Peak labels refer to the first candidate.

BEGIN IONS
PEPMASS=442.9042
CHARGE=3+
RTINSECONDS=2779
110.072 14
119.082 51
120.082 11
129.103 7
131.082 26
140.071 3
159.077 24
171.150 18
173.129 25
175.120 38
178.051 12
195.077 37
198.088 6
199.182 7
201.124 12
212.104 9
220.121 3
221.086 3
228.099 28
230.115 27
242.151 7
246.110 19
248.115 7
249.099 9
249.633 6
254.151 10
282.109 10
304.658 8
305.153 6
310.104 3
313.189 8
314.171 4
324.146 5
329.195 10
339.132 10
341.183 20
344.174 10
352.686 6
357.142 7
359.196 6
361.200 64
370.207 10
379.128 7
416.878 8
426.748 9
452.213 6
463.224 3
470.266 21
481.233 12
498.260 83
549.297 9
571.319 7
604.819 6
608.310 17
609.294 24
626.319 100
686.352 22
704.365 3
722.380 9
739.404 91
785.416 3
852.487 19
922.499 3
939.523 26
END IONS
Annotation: imm(H) (110.07), internal-SA-CO (131.08), internal-SA (159.08), internal-SL-CO (173.13), y(1)+ (175.12), internal-SL (201.12), b(2)-H2O+ (212.10), internal-SAS-H2O (228.10), b(2)+ (230.12), internal-LQ (242.15), internal-SAS (246.11), y(3)++ (249.63), y(4)-NH3++ (305.15), internal-HW (324.15), y(2)-NH3+ (344.17), internal-SASL (359.20), y(2)+ (361.20), y(5)++ (370.21), y(6)++ (426.75), y(7)++ (470.27), y(3)-NH3+ (481.23), y(3)+ (498.26), y(9)++ (549.30), y(10)-NH3++ (604.82), y(4)-H2O+ (608.31), y(4)-NH3+ (609.29), y(4)+ (626.32), y(5)-NH3+ (722.38), y(5)+ (739.40), y(6)+ (852.49), y(7)-NH3+ (922.50), y(7)+ (939.52)
Best candidate: TQSASLLQHWR (almost certain, 99%)
Formula: C58H91N19O17; Calculated monoisotopic mass: 1325.6840 Da; Error: +5.1 ppm; Explained intensity: 70%; Source protein: Zinc finger protein 843 (ZNF843, Q8N446); Position in protein: 43-53; Organism: Homo sapiens; Neutral mass: 1325.691 Da; Order taken from the database: T1-Q2, S3-A4

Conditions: Organism(s): Homo sapiens. Fragmentation type: HCD.